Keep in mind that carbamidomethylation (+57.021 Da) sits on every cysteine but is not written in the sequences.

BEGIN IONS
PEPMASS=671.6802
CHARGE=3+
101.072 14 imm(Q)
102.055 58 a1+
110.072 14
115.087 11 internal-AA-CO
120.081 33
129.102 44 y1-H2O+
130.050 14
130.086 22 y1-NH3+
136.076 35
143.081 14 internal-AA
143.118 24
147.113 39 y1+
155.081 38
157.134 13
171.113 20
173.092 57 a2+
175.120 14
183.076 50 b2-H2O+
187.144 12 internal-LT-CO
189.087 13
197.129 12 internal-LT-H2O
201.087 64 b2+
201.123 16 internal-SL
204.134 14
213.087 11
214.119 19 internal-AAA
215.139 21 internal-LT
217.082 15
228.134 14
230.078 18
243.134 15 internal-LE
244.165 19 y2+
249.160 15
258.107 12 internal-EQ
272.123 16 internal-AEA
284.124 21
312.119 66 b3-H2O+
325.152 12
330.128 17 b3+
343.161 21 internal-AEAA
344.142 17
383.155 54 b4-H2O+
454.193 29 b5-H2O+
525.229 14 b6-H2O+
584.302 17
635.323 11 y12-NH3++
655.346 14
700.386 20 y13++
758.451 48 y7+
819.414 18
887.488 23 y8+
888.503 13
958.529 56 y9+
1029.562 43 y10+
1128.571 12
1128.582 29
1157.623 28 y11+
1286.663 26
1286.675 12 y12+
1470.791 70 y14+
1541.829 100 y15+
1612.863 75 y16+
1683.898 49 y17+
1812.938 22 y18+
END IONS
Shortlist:
  EAEAAAALEQAAEGSLTRPK, probability 99%
PTMs: none
Molecular formula: C84H141N25O32
Monoisotopic mass: 2012.0174 Da
Mass error: +0.7 ppm
Backbone bonds with an ion: 14 of 19
Measured neutral mass: 2012.019 Da

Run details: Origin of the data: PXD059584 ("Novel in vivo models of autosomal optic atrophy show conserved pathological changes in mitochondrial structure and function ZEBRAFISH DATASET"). Sample: Danio rerio. The protease here was trypsin. MS/MS acquired on Q Exactive. The peak lists were processed by MaxQuant, which moves fragments of known charge to their 1+ m/z.